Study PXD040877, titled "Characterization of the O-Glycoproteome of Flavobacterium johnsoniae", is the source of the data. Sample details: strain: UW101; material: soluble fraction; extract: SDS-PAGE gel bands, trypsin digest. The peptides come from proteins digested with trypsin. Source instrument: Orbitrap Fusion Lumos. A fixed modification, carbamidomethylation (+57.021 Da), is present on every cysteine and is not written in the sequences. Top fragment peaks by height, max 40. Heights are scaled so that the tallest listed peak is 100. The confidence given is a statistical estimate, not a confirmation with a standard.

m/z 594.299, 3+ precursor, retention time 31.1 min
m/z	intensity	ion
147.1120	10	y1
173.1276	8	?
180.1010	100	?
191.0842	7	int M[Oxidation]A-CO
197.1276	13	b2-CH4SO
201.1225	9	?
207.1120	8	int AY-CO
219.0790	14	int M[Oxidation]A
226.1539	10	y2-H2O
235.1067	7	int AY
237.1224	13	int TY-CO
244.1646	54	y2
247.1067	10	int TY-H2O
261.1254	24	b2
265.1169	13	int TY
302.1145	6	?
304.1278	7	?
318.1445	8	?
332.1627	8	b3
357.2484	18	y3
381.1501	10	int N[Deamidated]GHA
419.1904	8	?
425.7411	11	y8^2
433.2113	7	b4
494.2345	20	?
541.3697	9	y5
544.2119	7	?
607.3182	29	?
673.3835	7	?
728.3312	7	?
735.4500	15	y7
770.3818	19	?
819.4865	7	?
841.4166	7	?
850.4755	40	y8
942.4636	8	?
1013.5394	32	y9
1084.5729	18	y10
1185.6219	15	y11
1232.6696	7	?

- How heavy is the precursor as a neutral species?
  By the relation M = (m/z − 1.00728) × 3, M is 1779.875 Da.

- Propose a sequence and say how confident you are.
  IM[Oxidation]ATYTAYN[Deamidated]GHAILPK (confident)

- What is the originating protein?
  Glycosidase (Fjoh_0171, A5FNK7), residues 291 to 306.